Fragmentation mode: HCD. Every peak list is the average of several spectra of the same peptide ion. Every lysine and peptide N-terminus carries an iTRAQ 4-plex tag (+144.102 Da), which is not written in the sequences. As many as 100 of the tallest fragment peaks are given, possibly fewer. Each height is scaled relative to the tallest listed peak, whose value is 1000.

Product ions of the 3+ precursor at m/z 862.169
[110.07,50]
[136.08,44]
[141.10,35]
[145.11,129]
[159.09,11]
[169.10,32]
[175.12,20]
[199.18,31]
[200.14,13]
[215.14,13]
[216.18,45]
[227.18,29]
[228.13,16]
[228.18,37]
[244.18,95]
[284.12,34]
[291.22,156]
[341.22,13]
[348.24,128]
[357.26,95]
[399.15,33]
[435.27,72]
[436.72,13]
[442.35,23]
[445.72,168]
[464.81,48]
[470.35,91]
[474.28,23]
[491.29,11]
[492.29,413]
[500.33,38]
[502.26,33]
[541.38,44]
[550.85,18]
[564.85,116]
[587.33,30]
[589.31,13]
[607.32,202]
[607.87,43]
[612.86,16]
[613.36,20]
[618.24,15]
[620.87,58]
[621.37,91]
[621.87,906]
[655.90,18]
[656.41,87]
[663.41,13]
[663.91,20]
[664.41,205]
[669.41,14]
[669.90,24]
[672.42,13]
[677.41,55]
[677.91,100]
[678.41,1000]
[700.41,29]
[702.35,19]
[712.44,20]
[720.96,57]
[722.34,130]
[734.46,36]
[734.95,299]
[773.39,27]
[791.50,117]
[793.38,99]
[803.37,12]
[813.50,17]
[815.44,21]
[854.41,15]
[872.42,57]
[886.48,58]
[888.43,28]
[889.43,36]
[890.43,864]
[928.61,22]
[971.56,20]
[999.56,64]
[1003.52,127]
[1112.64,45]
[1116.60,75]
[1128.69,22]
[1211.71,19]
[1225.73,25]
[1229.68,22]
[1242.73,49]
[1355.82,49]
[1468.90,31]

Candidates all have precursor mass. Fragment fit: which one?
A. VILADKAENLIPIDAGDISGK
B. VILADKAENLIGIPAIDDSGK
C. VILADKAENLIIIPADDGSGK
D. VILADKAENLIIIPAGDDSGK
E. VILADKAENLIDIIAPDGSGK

Answer: C

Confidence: 0.99
Peak assignments:
141.10 internal PA-CO
145.11 intact tag
169.10 internal PA
199.18 internal IL-CO
200.14 internal NL-CO
216.18 a1
227.18 internal IL
228.13 internal NL
244.18 b1
284.12 internal PAD
291.22 y1
341.22 internal NLI
348.24 y2
357.26 b2
399.15 internal PADD
435.27 y3
436.72 y8-H2O++
442.35 a3
445.72 y8++
464.81 b6++
470.35 b3
474.28 y4-H2O
492.29 y4
500.33 b7++
502.26 y9++
541.38 b4
564.85 b8++
587.33 internal KAEN
589.31 y5-H2O
607.32 y5
612.86 b9-H2O++
613.36 b9-NH3++
621.87 b9++
656.41 b5
669.41 b10-H2O++
669.90 b10-NH3++
678.41 b10++
722.34 y6
734.95 b11++
791.50 b12++
793.38 y7
872.42 y8-H2O
890.43 y8
928.61 b6
1003.52 y9
1116.60 y10
1128.69 b8
1229.68 y11
1242.73 b9
1355.82 b10
1468.90 b11